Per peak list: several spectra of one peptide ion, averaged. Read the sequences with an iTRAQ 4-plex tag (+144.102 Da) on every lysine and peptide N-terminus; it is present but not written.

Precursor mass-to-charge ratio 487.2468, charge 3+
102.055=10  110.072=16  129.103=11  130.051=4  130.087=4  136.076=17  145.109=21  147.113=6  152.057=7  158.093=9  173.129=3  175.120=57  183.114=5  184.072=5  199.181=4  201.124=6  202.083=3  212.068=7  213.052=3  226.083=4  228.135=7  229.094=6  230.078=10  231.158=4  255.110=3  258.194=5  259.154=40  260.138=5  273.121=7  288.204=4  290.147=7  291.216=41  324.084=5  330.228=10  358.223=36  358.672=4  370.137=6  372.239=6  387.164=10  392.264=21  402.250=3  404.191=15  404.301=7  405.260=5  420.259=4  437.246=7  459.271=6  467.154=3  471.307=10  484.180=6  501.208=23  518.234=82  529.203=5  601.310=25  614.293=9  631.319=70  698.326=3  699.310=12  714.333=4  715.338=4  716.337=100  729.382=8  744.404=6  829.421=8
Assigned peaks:
102.055: E immonium
145.109: intact tag
158.093: y1-NH3+
175.120: y1+
202.083: int(ND-CO)
228.135: int(LN)
229.094: int(NN)
230.078: int(ND)
231.158: a1+
259.154: b1+
273.121: y2-NH3+
290.147: y2+
330.228: a2+
358.223: b2+
387.164: y3-NH3+
404.191: y3+
459.271: a3+
501.208: y4-NH3+
518.234: y4+
601.310: b4+
614.293: y5-NH3+
631.319: y5+
698.326: b5-H2O+
699.310: b5-NH3+
716.337: b5+
744.404: y6+
829.421: b6+
First choice: NVENDLLNNDR
Confidence in the match: very high
Monoisotopic mass: 1458.7185 Da

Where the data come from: The sample was sourced from Plasmodium falciparum. Ions fragmented via HCD.